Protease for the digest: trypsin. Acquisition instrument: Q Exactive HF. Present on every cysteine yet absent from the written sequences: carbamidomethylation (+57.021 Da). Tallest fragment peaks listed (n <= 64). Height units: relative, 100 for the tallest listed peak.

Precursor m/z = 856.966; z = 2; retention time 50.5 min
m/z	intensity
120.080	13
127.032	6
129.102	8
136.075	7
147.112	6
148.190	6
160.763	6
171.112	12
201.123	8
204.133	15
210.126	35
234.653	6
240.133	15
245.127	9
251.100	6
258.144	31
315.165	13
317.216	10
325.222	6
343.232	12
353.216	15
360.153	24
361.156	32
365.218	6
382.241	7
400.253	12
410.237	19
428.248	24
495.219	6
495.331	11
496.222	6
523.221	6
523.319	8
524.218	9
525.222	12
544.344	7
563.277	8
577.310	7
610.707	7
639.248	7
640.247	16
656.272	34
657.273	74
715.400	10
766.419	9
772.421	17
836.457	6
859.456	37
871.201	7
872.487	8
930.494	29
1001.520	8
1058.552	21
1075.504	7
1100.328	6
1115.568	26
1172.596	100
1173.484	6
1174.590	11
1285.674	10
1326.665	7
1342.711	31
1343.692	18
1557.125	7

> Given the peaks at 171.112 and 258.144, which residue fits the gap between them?
Peak-to-peak difference 87.032; matches serine (S), residue mass 87.032.

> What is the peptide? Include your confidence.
{"LGSLGLGGGAASGGGGGGLLGK": "99%"}

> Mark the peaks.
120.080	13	unassigned
127.032	6	unassigned
129.102	8	y1-H2O
136.075	7	unassigned
147.112	6	y1
148.190	6	unassigned
160.763	6	unassigned
171.112	12	b2
201.123	8	SL internal
204.133	15	y2
210.126	35	unassigned
234.653	6	unassigned
240.133	15	b3-H2O
245.127	9	unassigned
251.100	6	unassigned
258.144	31	b3
315.165	13	GSLG internal
317.216	10	y3
325.222	6	unassigned
343.232	12	unassigned
353.216	15	b4-H2O
360.153	24	unassigned
361.156	32	unassigned
365.218	6	unassigned
382.241	7	unassigned
400.253	12	a5
410.237	19	b5-H2O
428.248	24	b5
495.219	6	unassigned
495.331	11	unassigned
496.222	6	unassigned
523.221	6	unassigned
523.319	8	b6-H2O
524.218	9	unassigned
525.222	12	unassigned
544.344	7	y6
563.277	8	unassigned
577.310	7	unassigned
610.707	7	unassigned
639.248	7	unassigned
640.247	16	unassigned
656.272	34	unassigned
657.273	74	unassigned
715.400	10	y9
766.419	9	unassigned
772.421	17	y10
836.457	6	b11-H2O
859.456	37	y11
871.201	7	unassigned
872.487	8	unassigned
930.494	29	y12
1001.520	8	y13
1058.552	21	y14
1075.504	7	unassigned
1100.328	6	unassigned
1115.568	26	y15
1172.596	100	y16
1173.484	6	unassigned
1174.590	11	unassigned
1285.674	10	y17
1326.665	7	unassigned
1342.711	31	y18
1343.692	18	unassigned
1557.125	7	unassigned